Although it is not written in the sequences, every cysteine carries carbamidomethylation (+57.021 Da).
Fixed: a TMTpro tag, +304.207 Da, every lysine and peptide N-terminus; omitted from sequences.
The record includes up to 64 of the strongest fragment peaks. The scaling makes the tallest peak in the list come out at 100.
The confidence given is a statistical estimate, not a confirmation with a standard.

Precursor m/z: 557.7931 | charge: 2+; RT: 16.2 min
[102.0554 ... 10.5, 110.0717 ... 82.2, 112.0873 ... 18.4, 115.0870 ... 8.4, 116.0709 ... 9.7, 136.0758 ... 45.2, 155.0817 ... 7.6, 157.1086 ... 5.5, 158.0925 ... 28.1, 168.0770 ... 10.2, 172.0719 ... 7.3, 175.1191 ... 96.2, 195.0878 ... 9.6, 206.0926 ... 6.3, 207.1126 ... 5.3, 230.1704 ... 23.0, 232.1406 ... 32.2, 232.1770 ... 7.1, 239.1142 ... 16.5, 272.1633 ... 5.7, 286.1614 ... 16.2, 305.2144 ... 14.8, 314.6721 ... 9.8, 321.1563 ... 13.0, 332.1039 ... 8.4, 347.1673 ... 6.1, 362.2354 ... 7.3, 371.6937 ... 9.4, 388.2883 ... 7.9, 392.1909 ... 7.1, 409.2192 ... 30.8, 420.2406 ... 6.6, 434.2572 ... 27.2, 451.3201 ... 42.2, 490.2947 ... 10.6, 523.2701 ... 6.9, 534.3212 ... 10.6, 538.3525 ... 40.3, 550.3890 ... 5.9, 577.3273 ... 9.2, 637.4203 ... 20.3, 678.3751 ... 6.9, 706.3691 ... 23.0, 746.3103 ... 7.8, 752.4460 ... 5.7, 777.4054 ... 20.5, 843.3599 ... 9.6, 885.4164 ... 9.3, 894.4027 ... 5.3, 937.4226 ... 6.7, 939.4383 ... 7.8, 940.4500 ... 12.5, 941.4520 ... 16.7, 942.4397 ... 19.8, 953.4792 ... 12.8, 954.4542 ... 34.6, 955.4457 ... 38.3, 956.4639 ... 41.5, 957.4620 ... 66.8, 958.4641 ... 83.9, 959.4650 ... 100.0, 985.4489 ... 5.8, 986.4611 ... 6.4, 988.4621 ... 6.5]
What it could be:
1. GQSEAYR (99%)
Formula: C41[13C]7H76N12[15N]2O16
Monoisotopic mass: 1113.5739 Da
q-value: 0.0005
Precursor neutral mass: 1113.572 Da
Residues the ladder does not order: none
Marked peaks: imm. E (102.0554); imm. R-NH3 (112.0873); imm. Y (136.0758); y1-H2O+ (157.1086); y1-NH3+ (158.0925); y1+ (175.1191); intact tag (305.2144); y2-NH3+ (321.1563); b1+ (362.2354); y3-NH3+ (392.1909); y3+ (409.2192); b2+ (490.2947); b3+ (577.3273); a4+ (678.3751); b4+ (706.3691); b5+ (777.4054)

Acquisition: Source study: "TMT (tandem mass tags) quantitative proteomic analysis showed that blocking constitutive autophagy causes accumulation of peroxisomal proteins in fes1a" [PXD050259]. Derived from Arabidopsis thaliana. Experimental condition: material: seedlings; medium: MS solid medium. enzyme=trypsin. Setup: Q Exactive HF, HCD.